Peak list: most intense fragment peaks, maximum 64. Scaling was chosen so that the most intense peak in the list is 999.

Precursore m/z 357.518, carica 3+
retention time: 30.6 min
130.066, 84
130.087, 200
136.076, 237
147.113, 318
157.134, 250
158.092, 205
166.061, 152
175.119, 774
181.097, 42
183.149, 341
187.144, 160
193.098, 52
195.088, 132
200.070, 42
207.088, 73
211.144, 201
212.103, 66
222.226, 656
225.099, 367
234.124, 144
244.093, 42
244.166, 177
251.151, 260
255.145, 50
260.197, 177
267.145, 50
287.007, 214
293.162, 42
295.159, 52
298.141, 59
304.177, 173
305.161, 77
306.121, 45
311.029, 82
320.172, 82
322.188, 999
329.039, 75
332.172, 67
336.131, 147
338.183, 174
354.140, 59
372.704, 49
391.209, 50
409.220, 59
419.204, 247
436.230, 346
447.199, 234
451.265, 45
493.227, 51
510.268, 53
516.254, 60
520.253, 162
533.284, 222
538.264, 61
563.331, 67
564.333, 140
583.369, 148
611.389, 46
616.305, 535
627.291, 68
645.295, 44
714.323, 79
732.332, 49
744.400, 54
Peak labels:
175.119 → y1 +R
436.230 → y3 +NF
533.284 → y4 +P
267.145 → y4^2
322.188 → b3 +AIH
409.220 → b4 +S
538.264 → b5 +E
158.092 → y1-17
305.161 → y2-17
419.204 → y3-17
516.254 → y4-17
645.295 → y5-17
304.177 → b3-18
391.209 → b4-18
520.253 → b5-18
732.332 → b7-17
157.134 → a2
510.268 → a5
320.172 → int(IHS-18)
336.131 → int(HSE-18)
338.183 → int(IHS)
354.140 → int(HSE)
Suggested sequence: AIHSEPNFR (99%)
Formula: C47H71N15O14
Matched intensity: 41%
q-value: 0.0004
Organism: Cajanus cajan
Residues whose order the peaks leave open: A1-H3, N7-F8

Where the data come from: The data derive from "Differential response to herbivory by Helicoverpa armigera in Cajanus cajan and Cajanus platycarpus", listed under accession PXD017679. Taxon: Cajanus cajan. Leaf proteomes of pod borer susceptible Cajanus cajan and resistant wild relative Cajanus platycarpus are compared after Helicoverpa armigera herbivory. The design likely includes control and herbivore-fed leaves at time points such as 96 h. The sample: material: leaf. For digestion, trypsin was used. The measurements were made on Q Exactive HF.